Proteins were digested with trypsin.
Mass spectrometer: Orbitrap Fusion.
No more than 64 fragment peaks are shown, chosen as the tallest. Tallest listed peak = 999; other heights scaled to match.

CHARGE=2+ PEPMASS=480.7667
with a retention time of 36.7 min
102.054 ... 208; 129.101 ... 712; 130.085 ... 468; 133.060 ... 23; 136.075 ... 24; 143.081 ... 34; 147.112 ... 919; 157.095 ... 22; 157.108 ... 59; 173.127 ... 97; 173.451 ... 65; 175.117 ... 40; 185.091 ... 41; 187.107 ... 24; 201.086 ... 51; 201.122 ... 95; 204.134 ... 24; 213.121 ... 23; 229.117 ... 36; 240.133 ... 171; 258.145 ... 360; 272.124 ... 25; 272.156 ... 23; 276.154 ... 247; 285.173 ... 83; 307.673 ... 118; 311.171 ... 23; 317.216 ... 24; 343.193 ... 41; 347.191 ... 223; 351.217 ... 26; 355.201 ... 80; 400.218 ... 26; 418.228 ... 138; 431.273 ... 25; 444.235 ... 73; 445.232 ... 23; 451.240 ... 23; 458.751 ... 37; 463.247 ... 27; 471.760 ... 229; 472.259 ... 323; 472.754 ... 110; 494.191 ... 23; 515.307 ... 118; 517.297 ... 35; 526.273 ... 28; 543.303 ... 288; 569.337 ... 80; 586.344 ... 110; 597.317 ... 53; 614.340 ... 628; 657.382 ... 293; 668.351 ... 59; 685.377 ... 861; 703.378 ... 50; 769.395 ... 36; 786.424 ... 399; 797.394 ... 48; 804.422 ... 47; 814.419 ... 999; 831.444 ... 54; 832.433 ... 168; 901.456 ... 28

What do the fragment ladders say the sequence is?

The precursor is at m/z 480.7667, its charge is 2+, and its neutral mass is 959.519 Da.

y ions read from the C-terminal end; the starting point is water plus a proton (19.018):
y1 147.112: +128.094 = K
y2 276.154: +129.042 = E
y3 347.191: +71.037 = A
y4 418.228: +71.037 = A
y5 517.297: +99.069 = V
y6 703.378: +186.081 = W
y7 804.422: +101.044 = T
Step from the final y ion to the whole peptide (MH+): 156.10 = R

b ions, from the N-terminus, starting at a proton (1.007):
b ion 444.235: +443.228 = unidentified residues
b ion 543.303: +99.068 = V
b ion 614.340: +71.037 = A
b ion 685.377: +71.037 = A
b ion 814.419: +129.042 = E
Step from the final b ion to the whole peptide (MH+ - H2O): 128.10 = K

The matching peptide is RTWVAAEK; 959.519 Da is its calculated mass.

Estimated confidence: 99%
Fragment assignments: E immonium at 102.054, y1-H2O at 129.101, y1-NH3 at 130.085, internal AA at 143.081, y1 at 147.112, internal AE at 201.086, y2-H2O at 258.145, internal AAE at 272.124, b4^2 at 272.156, y2 at 276.154, b5^2 at 307.673, b6^2 at 343.193, y3 at 347.191, y4-H2O at 400.218, y4 at 418.228, b3 at 444.235, prec-H2O^2 at 471.760, a4 at 515.307, y5 at 517.297, b4-NH3 at 526.273, b4 at 543.303, a5 at 586.344, b5-NH3 at 597.317, b5 at 614.340, a6 at 657.382, b6-NH3 at 668.351, b6 at 685.377, y6 at 703.378, a7 at 786.424, b7-NH3 at 797.394, y7 at 804.422, b7 at 814.419